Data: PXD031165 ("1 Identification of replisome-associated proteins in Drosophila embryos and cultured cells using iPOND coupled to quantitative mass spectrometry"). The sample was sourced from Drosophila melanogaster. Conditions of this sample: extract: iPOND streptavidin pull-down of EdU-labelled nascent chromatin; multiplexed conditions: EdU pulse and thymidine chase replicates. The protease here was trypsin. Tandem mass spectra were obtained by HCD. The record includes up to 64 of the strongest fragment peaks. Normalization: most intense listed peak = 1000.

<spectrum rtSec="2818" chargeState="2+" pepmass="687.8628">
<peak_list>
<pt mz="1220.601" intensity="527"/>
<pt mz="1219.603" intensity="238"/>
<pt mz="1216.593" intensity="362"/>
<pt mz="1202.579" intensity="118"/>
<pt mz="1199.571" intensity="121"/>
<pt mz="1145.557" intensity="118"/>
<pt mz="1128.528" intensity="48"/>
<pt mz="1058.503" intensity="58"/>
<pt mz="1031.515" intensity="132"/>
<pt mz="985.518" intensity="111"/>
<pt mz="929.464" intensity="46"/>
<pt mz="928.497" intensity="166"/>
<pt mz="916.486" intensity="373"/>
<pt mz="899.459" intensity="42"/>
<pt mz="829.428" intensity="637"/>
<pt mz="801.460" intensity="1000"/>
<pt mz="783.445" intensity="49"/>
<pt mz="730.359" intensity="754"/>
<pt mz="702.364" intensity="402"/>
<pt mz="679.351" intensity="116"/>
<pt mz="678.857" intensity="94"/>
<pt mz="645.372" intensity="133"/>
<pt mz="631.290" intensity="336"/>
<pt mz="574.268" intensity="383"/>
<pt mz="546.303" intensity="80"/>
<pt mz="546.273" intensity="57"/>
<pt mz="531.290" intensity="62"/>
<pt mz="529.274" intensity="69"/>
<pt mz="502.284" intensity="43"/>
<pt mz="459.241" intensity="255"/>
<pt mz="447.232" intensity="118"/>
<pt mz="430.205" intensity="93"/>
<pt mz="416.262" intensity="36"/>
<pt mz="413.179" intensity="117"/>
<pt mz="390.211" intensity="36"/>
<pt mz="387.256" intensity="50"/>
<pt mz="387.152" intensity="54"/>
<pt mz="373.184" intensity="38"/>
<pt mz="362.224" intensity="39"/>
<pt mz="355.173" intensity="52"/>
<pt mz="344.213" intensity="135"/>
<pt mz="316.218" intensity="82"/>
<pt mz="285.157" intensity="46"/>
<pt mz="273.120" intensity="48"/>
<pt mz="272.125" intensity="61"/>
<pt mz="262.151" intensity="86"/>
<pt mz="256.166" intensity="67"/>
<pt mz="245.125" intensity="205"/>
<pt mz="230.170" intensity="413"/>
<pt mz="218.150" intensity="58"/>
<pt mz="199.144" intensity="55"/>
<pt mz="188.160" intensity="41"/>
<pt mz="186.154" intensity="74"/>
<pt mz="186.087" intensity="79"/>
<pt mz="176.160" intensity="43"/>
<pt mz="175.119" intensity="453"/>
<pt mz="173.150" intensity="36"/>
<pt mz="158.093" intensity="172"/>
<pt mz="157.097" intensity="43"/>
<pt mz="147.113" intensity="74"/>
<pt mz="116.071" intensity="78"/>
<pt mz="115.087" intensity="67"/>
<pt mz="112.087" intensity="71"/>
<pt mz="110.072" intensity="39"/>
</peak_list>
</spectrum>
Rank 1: [TMT6plex]-NDDGVVVGQSR
Probability correct: 99%
Modified residues: a TMT 6/10/11-plex tag on the N-terminus | Precursor error: +0.6 ppm | Explained intensity: 75% | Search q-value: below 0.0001 | Protein's organism: Drosophila melanogaster | Order not shown by the fragments: none
Fragment matches: 112.09 imm(R-NH3); 157.10 internal-GV; 158.09 y1-NH3; 175.12 y1; 186.09 internal-GQ; 199.14 internal-VV; 230.17 cleaved tag; 245.13 y2-NH3; 256.17 internal-GVV; 262.15 y2; 272.13 internal-DGV; 273.12 internal-GQS; 285.16 internal-VGQ; 316.22 a1; 344.21 b1; 373.18 y3-NH3; 387.15 internal-DDGV; 390.21 y3; 430.21 y4-NH3; 447.23 y4; 459.24 b2; 529.27 y5-NH3; 546.27 a3; 546.30 y5; 574.27 b3; 631.29 b4; 645.37 y6; 678.86 parent-H2O 2+; 679.35 parent-NH3 2+; 702.36 a5; 730.36 b5; 783.45 y8-H2O; 801.46 y8; 829.43 b6; 899.46 y9-NH3; 916.49 y9; 928.50 b7; 985.52 b8; 1031.52 y10